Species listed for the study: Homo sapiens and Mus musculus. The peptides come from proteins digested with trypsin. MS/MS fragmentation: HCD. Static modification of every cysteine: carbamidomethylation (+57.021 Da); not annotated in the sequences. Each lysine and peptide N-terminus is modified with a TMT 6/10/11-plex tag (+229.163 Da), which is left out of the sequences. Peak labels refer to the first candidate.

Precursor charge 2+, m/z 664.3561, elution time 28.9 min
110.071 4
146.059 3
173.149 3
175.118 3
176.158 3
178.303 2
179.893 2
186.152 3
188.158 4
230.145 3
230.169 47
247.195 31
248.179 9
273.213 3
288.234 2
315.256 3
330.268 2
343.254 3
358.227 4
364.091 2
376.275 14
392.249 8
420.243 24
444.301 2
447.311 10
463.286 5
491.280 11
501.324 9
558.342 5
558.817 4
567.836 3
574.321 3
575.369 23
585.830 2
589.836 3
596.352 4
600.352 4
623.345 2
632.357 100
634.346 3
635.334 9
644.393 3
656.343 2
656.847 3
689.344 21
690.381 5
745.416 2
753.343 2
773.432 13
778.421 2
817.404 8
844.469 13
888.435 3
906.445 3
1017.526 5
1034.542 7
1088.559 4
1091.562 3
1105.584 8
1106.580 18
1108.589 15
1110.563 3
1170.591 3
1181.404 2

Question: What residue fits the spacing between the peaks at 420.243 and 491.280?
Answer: Peak-to-peak difference 71.037; matches alanine (A), residue mass 71.037.

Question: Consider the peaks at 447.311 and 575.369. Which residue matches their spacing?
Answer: The residue mass of glutamine (Q) is 128.059, which matches the gap of 128.058.

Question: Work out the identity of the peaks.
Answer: 376.275 -> y1 | 447.311 -> y2 | 575.369 -> y3 | 420.243 -> b1 | 491.280 -> b2 | 753.343 -> b4 | 558.342 -> y3-NH3 | 773.432 -> y5-CH4SO | 844.469 -> y6-CH4SO | 689.344 -> b4-CH4SO | 817.404 -> b5-CH4SO | 888.435 -> b6-CH4SO | 392.249 -> a1 | 463.286 -> a2 | 632.357 -> precursor-CH4SO++ | 230.169 -> tag ion

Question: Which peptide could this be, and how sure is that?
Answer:
1) W(+3.99)AM(+15.99)DQAK (confidence 90%)

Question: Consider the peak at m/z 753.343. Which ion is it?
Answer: The signal at m/z 753.343 is annotated b4: the first 4 residues (WAMD), charge 1+.